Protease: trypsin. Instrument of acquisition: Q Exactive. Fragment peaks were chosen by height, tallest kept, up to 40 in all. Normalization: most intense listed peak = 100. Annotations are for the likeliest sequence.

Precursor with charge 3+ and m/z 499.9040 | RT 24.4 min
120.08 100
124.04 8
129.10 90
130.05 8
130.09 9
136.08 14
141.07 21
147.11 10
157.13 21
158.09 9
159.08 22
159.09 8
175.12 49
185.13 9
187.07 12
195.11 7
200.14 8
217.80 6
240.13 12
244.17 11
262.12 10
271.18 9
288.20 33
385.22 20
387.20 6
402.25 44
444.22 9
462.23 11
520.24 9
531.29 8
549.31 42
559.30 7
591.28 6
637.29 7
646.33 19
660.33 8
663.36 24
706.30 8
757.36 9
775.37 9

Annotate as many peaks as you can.
120.08 imm F, 175.12 y1, 402.25 y3, 549.31 y4, 288.20 y2, 663.36 y5, 159.08 a2, 385.22 y3-17, 646.33 y5-17, 187.07 b2, 462.23 b4, 262.12 internal NF, 444.22 b4-18, 158.09 y1-17, 271.18 y2-17, 520.24 internal KFED, 775.37 y6-17, 706.30 b6, 591.28 b5

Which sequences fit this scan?
GEKFEDENFNLR
Assignment confidence: secure, 99%

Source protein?
Peptidyl-prolyl cis-trans isomerase (AA0117_g1299, A0A177DYN7, Alternaria alternata), residues 87 to 98.

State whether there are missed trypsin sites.
After K3; 1 in total.

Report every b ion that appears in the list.
b2, b4, b5 and b6.